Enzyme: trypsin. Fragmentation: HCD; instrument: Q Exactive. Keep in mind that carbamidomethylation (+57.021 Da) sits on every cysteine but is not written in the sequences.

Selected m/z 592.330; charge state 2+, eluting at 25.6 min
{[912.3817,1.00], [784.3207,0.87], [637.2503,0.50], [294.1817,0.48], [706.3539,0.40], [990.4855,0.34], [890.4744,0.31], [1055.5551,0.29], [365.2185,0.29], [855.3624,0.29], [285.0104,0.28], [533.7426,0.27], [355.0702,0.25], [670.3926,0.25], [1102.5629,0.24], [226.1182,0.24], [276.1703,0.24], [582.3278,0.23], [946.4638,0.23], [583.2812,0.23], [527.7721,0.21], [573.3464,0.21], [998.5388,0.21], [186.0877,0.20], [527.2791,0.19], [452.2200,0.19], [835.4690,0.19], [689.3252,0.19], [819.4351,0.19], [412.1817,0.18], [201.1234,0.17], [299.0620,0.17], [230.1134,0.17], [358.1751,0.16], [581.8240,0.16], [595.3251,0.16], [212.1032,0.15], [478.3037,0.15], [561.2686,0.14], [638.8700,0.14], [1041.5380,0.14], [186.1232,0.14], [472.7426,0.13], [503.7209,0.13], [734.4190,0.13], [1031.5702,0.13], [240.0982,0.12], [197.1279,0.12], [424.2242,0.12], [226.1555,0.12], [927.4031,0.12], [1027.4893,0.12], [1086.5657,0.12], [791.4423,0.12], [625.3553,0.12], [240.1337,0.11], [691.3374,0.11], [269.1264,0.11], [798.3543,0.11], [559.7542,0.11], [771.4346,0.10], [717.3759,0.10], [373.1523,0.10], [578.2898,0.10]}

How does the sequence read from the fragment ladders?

The precursor, m/z 592.330 with charge state 2+, has neutral mass 1182.645 Da.

The y series is read from the C-terminus and starts from water plus a proton (19.018):
y2 294.1817: +275.1639 = a gap that fits F + K (order open)
y3 365.2185: +71.0368 = A
y4 478.3037: +113.0852 = L/I
y6 734.4190: +256.1153 = a gap consistent with Q + Q
y7 835.4690: +101.0500 = T
y8 998.5388: +163.0698 = Y
y9 1055.5551: +57.0163 = G
Interval from the last y ion to the full peptide (MH+): 128.10 = K

For the b series, read from the N-terminus and start from a proton (1.007):
b2 186.1232: +185.1159 = a gap that fits G + K (order open)
b 578.2898: +392.1666 = an unresolved gap
b 706.3539: +128.0641 = Q
b 819.4351: +113.0812 = L/I
b 890.4744: +71.0393 = A
The last b ion falls 275.17 short of MH+ minus water, which corresponds to a gap that fits F + K (order open)

From b 578.2898, y 734.4190 and the neutral mass: 128.05 = Q

That gives KGYTQQLA<gap 275.1639>; these steps do not settle the rest. Leu and Ile weigh the same, so both are written L.

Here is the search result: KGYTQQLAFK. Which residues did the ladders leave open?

The gap of 275.1639 is FK, calculated 275.163.
The whole peptide comes to 1182.640 Da, against 1182.645 measured.

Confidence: 99%
Peaks accounted for: {"b2": 186.1232, "y2-18": 276.1703, "y2": 294.1817, "int TQQ": 358.1751, "y3": 365.2185, "y4": 478.3037, "b5-17": 561.2686, "b5": 578.2898, "b6-17": 689.3252, "b6": 706.3539, "y6": 734.4190, "a7": 791.4423, "b7": 819.4351, "y7": 835.4690, "b8": 890.4744, "y8": 998.5388, "y9": 1055.5551}